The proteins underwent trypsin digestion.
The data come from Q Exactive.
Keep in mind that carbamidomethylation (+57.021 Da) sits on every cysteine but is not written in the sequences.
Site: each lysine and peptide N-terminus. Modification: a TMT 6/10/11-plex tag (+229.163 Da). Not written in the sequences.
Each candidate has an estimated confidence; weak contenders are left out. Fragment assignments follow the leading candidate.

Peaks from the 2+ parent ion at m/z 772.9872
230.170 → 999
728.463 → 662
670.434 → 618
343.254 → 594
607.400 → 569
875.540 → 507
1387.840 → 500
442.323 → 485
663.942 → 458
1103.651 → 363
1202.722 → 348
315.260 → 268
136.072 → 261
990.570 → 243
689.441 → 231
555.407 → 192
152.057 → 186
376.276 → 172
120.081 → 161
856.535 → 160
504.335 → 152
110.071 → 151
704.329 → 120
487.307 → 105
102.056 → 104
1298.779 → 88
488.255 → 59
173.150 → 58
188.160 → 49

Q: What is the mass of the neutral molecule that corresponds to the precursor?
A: It is 1543.960 Da, since (m/z − 1.00728) × 2 gives that value.

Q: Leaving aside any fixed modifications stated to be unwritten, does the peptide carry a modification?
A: Negative.

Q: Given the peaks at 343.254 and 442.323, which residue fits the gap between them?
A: A gap of 99.069 fits valine (V), residue mass 99.068.

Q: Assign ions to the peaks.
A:
689.44 y4+
875.54 y6+
990.57 y7+
1103.65 y8+
1202.72 y9+
343.25 b1+
442.32 b2+
555.41 b3+
670.43 b4+
856.54 b6+
607.40 b7++
663.94 b8++
728.46 b9++
315.26 a1+
102.06 immonium E
230.17 whole tag

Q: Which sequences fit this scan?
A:
1. LVLDSVKLEA - 0.99

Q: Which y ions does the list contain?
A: y4, y6, y7, y8 and y9.

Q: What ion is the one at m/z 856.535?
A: That peak, m/z 856.535, is b6+: the first 6 residues (LVLDSV), charge 1+.